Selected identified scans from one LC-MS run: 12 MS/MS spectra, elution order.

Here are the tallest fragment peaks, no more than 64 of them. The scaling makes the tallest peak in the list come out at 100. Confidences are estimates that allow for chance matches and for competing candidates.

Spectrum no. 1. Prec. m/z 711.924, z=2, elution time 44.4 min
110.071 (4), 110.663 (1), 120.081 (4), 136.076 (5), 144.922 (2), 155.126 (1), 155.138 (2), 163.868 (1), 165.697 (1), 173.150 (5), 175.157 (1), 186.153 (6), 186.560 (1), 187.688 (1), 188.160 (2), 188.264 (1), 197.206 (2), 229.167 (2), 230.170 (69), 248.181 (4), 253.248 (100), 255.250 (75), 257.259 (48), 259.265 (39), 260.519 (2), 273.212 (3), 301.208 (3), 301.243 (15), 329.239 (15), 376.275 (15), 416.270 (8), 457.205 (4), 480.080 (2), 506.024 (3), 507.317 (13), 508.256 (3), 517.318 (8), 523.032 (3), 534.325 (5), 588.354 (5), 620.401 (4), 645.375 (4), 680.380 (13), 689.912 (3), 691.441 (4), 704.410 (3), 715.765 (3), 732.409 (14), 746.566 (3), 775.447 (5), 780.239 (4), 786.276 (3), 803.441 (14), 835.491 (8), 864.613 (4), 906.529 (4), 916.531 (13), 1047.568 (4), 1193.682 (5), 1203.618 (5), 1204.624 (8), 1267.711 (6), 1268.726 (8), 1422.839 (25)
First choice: (tmt)-VSTAGSAIMK(tmt) 0.99
Chemical formula: C56[13C]8H113N13[15N]2O18S
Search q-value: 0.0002
Peaks accounted for: 230.170 tag ion; 301.243 a1; 329.239 b1; 376.275 y1; 416.270 b2; 507.317 y2; 517.318 b3; 588.354 b4; 620.401 y3; 645.375 b5; 691.441 y4; 704.410 a6; 732.409 b6; 775.447 a7; 803.441 b7; 835.491 y6; 906.529 y7; 916.531 b8; 1047.568 b9; 1422.839 precursor

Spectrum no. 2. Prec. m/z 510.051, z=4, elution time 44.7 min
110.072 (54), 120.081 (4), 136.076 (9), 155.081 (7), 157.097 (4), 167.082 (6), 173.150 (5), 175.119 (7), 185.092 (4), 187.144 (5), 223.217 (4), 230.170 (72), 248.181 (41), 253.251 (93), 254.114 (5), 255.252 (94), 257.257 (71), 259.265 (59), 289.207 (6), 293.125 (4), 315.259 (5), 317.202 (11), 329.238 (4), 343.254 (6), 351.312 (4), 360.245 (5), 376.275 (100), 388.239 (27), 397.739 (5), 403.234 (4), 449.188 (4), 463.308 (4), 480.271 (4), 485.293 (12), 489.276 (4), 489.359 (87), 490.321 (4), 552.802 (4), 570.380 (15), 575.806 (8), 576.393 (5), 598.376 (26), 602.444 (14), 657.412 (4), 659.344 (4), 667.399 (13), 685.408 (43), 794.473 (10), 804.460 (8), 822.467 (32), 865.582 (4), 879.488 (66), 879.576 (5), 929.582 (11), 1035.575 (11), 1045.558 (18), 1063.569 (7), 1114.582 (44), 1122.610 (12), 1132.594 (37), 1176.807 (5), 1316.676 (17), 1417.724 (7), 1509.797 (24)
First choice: (tmt)-SAPISHGPSSPSTLLK(tmt) 0.99
Chemical formula: C85[13C]8H155N21[15N]2O27
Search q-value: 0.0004
Peaks accounted for: 110.072 Imm-H; 155.081 GP internal; 157.097 PS-CO internal; 167.082 PS-H2O internal; 185.092 PS internal; 230.170 tag ion; 289.207 a1; 317.202 b1; 360.245 a2; 376.275 y1; 388.239 b2; 485.293 b3; 489.359 y2; 570.380 a4; 575.806 b10++; 598.376 b4; 602.444 y3; 657.412 a5; 667.399 b5-H2O; 685.408 b5; 794.473 a6; 804.460 b6-H2O; 822.467 b6; 879.488 b7; 1035.575 a9; 1045.558 b9-H2O; 1063.569 b9; 1132.594 b10-H2O; 1316.676 b12-H2O; 1417.724 b13-H2O

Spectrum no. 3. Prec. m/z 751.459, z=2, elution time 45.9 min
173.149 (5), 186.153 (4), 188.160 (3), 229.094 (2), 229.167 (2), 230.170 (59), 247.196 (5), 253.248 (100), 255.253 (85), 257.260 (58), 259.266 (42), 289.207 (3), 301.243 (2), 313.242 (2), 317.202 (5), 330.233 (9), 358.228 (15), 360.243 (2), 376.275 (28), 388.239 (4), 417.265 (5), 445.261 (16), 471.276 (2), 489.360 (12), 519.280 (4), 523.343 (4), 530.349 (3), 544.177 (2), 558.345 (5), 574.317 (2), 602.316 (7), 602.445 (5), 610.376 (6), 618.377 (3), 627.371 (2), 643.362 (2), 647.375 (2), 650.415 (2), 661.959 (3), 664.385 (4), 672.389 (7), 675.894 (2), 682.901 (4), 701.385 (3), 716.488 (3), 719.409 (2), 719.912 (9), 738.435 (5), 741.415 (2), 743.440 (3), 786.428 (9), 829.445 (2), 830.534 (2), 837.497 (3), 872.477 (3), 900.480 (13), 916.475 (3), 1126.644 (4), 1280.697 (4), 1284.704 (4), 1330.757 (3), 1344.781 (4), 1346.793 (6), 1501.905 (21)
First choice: (tmt)-QSLNNNLLK(tmt) 0.99
Chemical formula: C60[13C]8H118N16[15N]2O19
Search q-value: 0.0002
Peaks accounted for: 230.170 tag ion; 330.233 a1; 358.228 b1; 376.275 y1; 417.265 a2; 445.261 b2; 489.360 y2; 530.349 a3; 558.345 b3; 602.445 y3; 672.389 b4; 716.488 y4; 786.428 b5; 830.534 y5; 872.477 a6; 900.480 b6; 1126.644 b8; 1501.905 precursor

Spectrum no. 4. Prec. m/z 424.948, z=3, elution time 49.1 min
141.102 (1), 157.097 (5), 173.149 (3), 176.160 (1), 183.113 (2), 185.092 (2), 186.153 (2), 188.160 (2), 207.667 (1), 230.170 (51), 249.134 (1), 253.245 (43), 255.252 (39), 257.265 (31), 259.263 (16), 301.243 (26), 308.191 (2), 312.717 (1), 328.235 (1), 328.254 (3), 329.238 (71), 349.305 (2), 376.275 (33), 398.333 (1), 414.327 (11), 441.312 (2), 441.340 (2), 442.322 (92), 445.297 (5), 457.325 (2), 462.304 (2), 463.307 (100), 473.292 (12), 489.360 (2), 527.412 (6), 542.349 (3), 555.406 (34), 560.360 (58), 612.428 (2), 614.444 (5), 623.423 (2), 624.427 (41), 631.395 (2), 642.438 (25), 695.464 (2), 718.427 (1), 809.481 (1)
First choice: (tmt)-VIISAPSK(tmt) 0.99
Chemical formula: C53[13C]8H107N11[15N]2O15
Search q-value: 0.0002
Peaks accounted for: 157.097 PS-CO internal; 185.092 PS internal; 230.170 tag ion; 301.243 a1; 329.238 b1; 376.275 y1; 414.327 a2; 442.322 b2; 445.297 y2-H2O; 463.307 y2; 527.412 a3; 542.349 y3-H2O; 555.406 b3; 560.360 y3; 614.444 a4; 624.427 b4-H2O; 631.395 y4; 642.438 b4; 695.464 b5-H2O; 718.427 y5

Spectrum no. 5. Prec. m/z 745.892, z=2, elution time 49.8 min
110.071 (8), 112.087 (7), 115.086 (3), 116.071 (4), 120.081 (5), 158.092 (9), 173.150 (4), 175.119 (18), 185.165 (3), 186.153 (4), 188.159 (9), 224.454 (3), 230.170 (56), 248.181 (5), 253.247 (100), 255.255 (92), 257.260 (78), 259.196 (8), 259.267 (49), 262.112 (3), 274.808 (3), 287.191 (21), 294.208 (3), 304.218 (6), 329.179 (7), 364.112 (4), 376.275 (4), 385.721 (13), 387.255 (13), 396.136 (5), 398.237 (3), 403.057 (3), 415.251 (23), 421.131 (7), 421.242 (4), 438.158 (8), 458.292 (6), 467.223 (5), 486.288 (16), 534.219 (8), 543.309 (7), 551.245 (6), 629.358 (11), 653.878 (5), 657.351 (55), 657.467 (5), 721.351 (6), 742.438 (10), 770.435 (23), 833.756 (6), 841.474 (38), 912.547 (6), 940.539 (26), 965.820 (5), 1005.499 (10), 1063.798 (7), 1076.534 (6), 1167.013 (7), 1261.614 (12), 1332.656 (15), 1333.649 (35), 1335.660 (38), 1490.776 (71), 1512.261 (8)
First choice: [+229.1629]-GQAGNIAVIGGC[+45.9877]R 0.90
Peaks accounted for: 112.087 Imm-R-NH3; 158.092 y1-NH3; 175.119 y1; 230.170 tag ion; 259.196 a1; 287.191 b1; 364.112 y3-NH3; 387.255 a2; 398.237 NIAV internal; 415.251 b2; 421.131 y4-NH3; 438.158 y4; 458.292 a3; 486.288 b3; 534.219 y5-NH3; 543.309 b4; 551.245 y5; 629.358 a5; 657.351 b5; 721.351 y7; 742.438 a6; 770.435 b6; 841.474 b7; 912.547 a8; 940.539 b8; 1005.499 y10; 1076.534 y11; 1490.776 precursor

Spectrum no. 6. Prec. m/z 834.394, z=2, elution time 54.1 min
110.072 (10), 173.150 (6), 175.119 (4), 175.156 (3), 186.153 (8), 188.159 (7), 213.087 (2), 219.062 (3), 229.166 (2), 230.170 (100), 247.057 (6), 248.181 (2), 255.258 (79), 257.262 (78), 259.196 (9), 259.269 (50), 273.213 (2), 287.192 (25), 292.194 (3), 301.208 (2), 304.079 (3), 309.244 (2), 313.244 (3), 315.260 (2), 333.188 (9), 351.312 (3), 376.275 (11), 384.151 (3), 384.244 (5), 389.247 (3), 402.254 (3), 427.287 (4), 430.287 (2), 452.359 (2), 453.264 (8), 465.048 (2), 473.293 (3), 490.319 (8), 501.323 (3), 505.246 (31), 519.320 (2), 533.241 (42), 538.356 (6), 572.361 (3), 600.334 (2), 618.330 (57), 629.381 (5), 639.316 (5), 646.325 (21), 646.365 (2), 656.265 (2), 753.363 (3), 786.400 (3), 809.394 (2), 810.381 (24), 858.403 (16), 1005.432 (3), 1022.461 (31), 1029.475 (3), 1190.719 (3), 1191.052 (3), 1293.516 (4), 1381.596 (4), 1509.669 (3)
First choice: [+229.1629]-GPC[+45.9877]IPDGNC[+45.9877]NK[+229.1629] 0.90
Peaks accounted for: 230.170 tag ion; 259.196 a1; 287.192 b1; 376.275 y1; 384.151 PDGN internal; 384.244 b2; 473.293 y2-NH3; 490.319 y2; 505.246 a3; 533.241 b3; 618.330 a4; 639.316 y3; 646.325 b4; 753.363 y4; 810.381 y5; 858.403 b6; 1005.432 y7-NH3; 1022.461 y7; 1029.475 b8; 1381.596 y10

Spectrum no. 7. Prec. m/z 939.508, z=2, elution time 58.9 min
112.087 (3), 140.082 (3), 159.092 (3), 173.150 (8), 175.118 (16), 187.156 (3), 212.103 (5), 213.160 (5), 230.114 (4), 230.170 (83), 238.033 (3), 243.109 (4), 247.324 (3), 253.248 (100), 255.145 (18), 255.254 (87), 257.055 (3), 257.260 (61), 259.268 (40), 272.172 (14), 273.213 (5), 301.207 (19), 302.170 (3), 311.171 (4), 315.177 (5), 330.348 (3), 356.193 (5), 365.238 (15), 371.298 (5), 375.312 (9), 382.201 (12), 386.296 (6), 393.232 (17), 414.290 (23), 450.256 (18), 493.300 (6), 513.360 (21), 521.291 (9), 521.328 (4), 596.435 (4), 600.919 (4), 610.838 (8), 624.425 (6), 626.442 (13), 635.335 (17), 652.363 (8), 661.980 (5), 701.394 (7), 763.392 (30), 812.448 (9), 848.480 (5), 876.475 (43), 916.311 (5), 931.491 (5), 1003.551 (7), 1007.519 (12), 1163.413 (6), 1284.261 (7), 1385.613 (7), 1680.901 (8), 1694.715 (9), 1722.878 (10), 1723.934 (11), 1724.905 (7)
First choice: (tmt)-YGANQLMAVGATVTPR 0.99
Chemical formula: C79[13C]4H137N22[15N]O24S
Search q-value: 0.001
Peaks accounted for: 112.087 Imm-R-NH3; 175.118 y1; 212.103 GAT-H2O internal; 230.114 GAT internal; 230.170 tag ion; 243.109 GAN internal; 255.145 y2-NH3; 272.172 y2; 302.170 TVT internal; 356.193 y3-NH3; 365.238 a1; 393.232 b1; 450.256 b2; 493.300 a3; 521.291 b3; 635.335 b4; 701.394 y7; 763.392 b5; 848.480 a6; 876.475 b6; 1007.519 b7

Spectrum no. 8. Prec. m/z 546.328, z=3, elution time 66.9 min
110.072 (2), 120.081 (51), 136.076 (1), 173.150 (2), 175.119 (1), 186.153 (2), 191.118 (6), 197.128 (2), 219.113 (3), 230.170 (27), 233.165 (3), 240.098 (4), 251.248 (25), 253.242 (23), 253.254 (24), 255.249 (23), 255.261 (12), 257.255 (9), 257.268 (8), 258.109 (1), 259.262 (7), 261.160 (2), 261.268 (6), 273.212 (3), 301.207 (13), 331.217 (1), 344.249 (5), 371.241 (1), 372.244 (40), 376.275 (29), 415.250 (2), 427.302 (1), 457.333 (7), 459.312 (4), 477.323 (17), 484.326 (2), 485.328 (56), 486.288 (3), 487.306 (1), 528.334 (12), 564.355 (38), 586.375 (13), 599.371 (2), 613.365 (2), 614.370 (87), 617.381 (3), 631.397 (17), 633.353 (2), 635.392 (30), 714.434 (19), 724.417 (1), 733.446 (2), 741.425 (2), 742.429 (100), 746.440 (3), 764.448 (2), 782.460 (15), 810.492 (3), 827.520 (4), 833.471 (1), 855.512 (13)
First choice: (tmt)-AALEQIFASTK(tmt) 0.99
Chemical formula: C69[13C]8H127N15[15N]2O21
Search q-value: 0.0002
Peaks accounted for: 120.081 Imm-F; 191.118 FA-CO internal; 219.113 FA internal; 230.170 tag ion; 233.165 IF-CO internal; 240.098 EQ-H2O internal; 258.109 EQ internal; 261.160 IF internal; 273.212 a1; 301.207 b1; 344.249 a2; 372.244 b2; 376.275 y1; 457.333 a3; 459.312 y2-H2O; 477.323 y2; 485.328 b3; 564.355 y3; 586.375 a4; 614.370 b4; 617.381 y4-H2O; 635.392 y4; 714.434 a5; 724.417 b5-H2O; 742.429 b5; 764.448 y5-H2O; 782.460 y5; 827.520 a6; 855.512 b6

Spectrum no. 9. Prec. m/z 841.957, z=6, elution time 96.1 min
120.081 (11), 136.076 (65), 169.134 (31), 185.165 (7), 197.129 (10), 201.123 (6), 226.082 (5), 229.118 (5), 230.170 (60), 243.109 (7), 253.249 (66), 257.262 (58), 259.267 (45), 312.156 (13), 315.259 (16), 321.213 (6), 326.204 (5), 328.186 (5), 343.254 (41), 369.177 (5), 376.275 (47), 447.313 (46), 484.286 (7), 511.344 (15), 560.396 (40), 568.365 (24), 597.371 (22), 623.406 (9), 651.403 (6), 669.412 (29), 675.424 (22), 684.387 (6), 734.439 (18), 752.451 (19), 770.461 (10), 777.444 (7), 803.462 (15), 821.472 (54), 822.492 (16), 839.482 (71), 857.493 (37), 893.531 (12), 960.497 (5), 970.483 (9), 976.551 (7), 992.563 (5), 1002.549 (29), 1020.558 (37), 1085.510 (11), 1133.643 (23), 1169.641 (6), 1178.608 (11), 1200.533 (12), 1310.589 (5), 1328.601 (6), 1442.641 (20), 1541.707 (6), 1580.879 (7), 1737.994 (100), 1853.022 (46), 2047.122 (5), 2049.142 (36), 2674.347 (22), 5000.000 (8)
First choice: (tmt)-LPAGTTSYLVNQDDEEDLRLVDLVIPVNGPGK(tmt)FEAFDLAK(tmt) 0.90
Chemical formula: C220[13C]12H368N51[15N]3O70
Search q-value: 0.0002
Peaks accounted for: 120.081 Imm-F; 136.076 Imm-Y; 169.134 PV-CO internal; 197.129 PV internal; 201.123 DL-CO internal; 229.118 DL internal; 230.170 tag ion; 243.109 NQ internal; 315.259 a1; 328.186 LVD internal; 343.254 b1; 376.275 y1; 447.313 y2; 484.286 RLVD internal; 511.344 b3; 560.396 y3; 568.365 b4; 651.403 b5-H2O; 669.412 b5; 675.424 y4; 752.451 b6-H2O; 770.461 b6; 822.492 y5; 839.482 b7-H2O; 857.493 b7; 893.531 y6; 992.563 a8; 1002.549 b8-H2O; 1020.558 b8; 1133.643 b9; 1169.641 y8; 1737.994 y12; 2674.347 b22

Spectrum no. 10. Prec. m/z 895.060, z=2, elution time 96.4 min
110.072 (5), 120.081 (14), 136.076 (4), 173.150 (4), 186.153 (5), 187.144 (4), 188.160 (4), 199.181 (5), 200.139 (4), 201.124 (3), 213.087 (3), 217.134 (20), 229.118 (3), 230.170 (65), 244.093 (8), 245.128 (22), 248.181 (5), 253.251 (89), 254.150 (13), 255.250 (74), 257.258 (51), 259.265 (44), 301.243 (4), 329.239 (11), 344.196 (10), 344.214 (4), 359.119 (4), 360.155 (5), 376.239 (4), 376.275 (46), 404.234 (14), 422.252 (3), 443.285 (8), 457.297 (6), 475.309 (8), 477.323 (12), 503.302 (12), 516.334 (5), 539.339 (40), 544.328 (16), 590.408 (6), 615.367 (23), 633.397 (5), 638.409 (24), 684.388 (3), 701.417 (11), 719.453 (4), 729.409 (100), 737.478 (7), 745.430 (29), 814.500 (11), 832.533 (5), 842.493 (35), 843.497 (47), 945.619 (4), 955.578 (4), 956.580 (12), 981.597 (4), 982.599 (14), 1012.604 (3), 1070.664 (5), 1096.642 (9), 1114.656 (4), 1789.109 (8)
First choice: (tmt)-SSVLEVLLEITK(tmt) 0.90
Chemical formula: C76[13C]8H147N15[15N]2O24
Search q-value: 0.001
Peaks accounted for: 230.170 tag ion; 376.239 a2; 376.275 y1; 404.234 b2; 475.309 a3; 477.323 y2; 503.302 b3; 590.408 y3; 719.453 y4; 745.430 b5; 832.533 y5; 945.619 y6; 1070.664 b8; 1789.109 precursor
Probably mixed in: (tmt)-VNTANIIGTLIDQDPFVVYK(tmt) (3+, m/z 893.51): 539.339 y2; 544.328 b3; 615.367 b4; 638.409 y3; 729.409 b5; 737.478 y4; 842.493 b6; 955.578 b7; 981.597 y6; 1012.604 b8

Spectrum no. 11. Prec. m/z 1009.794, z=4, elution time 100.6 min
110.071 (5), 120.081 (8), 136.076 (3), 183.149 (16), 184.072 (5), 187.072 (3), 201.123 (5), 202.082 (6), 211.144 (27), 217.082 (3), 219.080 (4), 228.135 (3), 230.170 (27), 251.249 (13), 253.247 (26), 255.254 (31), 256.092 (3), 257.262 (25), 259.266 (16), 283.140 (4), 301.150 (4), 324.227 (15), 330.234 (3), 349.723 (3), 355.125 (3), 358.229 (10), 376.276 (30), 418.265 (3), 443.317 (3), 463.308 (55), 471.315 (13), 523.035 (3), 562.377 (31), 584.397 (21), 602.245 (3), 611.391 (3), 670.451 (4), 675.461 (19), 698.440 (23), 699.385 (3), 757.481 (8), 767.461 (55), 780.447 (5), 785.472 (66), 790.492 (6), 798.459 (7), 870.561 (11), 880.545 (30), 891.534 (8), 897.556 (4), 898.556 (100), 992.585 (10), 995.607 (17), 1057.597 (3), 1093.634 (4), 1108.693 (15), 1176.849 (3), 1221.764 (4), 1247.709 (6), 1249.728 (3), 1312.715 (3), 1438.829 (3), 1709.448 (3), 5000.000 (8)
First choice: (tmt)-GALLNSLPLLVNSLTSSDEGADSAAVAM(ox)TTTDLVSK(tmt) 0.90
Chemical formula: C167[13C]8H297N41[15N]2O62S
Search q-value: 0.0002
Peaks accounted for: 183.149 LP-CO internal; 184.072 NS-H2O internal; 187.072 EG internal; 201.123 SL internal; 202.082 NS internal; 211.144 LP internal; 217.082 TD internal; 219.080 AM(ox) internal; 228.135 LN internal; 230.170 tag ion; 283.140 VNS-H2O internal; 301.150 VNS internal; 324.227 LPL internal; 330.234 a2; 358.229 b2; 376.276 y1; 443.317 a3; 463.308 y2; 471.315 b3; 562.377 y3; 584.397 b4; 675.461 y4; 698.440 b5; 757.481 a6; 767.461 b6-H2O; 785.472 b6; 790.492 y5; 870.561 a7; 880.545 b7-H2O; 891.534 y6; 898.556 b7; 992.585 y7; 995.607 b8; 1093.634 y8; 1108.693 b9; 1247.709 y10-CH4SO

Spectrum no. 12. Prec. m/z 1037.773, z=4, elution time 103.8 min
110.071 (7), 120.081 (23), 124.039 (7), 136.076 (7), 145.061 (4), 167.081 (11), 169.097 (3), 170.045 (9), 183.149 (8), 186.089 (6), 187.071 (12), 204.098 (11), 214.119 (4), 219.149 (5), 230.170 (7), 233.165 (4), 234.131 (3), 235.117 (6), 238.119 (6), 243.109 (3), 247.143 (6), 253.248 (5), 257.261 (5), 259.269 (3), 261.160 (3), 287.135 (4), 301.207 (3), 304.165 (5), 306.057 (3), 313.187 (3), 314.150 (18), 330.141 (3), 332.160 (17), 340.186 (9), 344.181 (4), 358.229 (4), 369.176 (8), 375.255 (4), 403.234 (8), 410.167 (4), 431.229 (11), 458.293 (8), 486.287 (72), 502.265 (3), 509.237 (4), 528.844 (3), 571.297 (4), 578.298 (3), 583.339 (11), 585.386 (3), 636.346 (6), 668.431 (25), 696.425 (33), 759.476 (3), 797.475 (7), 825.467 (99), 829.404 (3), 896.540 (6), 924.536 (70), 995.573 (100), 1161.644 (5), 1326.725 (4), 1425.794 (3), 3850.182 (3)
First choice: [+229.1629]-AGQPIEVAPSFVFLASNQC[+45.9877]SSYITGQVLHPNGGTVVNA 0.90
Peaks accounted for: 110.071 Imm-H; 120.081 Imm-F; 136.076 Imm-Y; 169.097 AP internal; 186.089 y2-H2O; 187.071 y2-NH3; 204.098 y2; 214.119 VN internal; 219.149 FV-CO internal; 230.170 tag ion; 233.165 FL-CO internal; 235.117 HP internal; 243.109 NQ internal; 247.143 FV internal; 261.160 FL internal; 287.135 TGQ internal; 301.207 b1; 313.187 VVN internal; 314.150 PSF-H2O internal; 330.141 SNQ internal; 332.160 PSF internal; 340.186 PIE internal; 358.229 b2; 431.229 PSFV internal; 458.293 a3; 486.287 b3; 578.298 PSFVF internal; 583.339 b4; 668.431 a5; 696.425 b5; 797.475 a6; 825.467 b6; 896.540 a7; 924.536 b7; 995.573 b8; 1161.644 b10-H2O; 1326.725 b11; 1425.794 b12

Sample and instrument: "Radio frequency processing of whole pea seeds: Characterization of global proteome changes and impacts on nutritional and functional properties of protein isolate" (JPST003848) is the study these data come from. organism=Lathyrus oleraceus subsp. oleraceus. Recorded for this sample: material: seed protein isolate. Protease for the digest: trypsin. The mass spectrometer used for acquisition was Q Exactive.